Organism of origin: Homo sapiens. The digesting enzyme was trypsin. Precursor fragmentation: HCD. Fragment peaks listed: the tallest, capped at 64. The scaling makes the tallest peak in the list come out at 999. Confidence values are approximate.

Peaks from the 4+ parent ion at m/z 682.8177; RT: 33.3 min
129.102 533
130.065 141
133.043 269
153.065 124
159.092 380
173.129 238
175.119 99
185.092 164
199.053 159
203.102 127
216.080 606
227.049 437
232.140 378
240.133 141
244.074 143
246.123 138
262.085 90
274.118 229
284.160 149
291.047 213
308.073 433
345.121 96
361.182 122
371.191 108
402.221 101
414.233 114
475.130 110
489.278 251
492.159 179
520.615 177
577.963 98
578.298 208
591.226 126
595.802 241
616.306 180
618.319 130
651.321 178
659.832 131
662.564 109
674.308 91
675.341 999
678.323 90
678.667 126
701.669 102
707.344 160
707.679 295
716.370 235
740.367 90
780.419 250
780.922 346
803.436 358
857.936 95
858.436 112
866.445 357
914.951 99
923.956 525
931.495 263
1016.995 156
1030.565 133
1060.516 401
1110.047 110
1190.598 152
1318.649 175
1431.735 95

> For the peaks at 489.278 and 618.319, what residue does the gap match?
Peak-to-peak difference 129.041; matches glutamate (E), residue mass 129.043.

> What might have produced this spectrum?
  C(+57.02)M(+15.99)TTVSWDGDKLQC(+57.02)VQKGEKEGR (99%)

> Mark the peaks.
ion	m/z
y6	675.341
y16^2+	923.956
b2	308.073
y18^2+	1060.516
imm. W	159.092
y2	232.140
y7	803.436
y15^2+	866.445
y13^2+ isotope	780.922
y18^3+ isotope	707.679
a1	133.043
y8	931.495
y4	489.278
y13^2+	780.419
y10^2+	595.802
y12^2+	716.370
internal SW	274.118
y16^3+	616.306
b4-18	492.159
y11-17^2+	651.321
y13^3+	520.615
y11	1318.649
internal TT-18	185.092
y18^3+	707.344
y17^2+	1016.995
y10	1190.598
b2-64	244.074
internal SW-28	246.123
y9	1030.565
y11^2+	659.832
y5	618.319
internal TT	203.102
b5-18	591.226
y3	361.182
internal GDKL	414.233
y15-17^2+ isotope	858.436
y19^2+	1110.047
y7^2+	402.221
y1	175.119
y16-18^2+	914.951
y15^3+	577.963
b3-64	345.121
y15-17^2+	857.936
y12	1431.735
y19^3+	740.367

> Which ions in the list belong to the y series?
y1, y2, y3, y4, y5, y6, y7, y8, y9, y10, y11, y12, y13, y15, y16, y17, y18 and y19.

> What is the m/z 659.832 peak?
You are looking at y11^2+ at m/z 659.832, which corresponds to the last 11 residues (QCVQKGEKEGR), charge 2+.

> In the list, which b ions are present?
b2.

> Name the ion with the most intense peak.
The signal at m/z 675.341 is annotated y6: the last 6 residues (GEKEGR), charge 1+.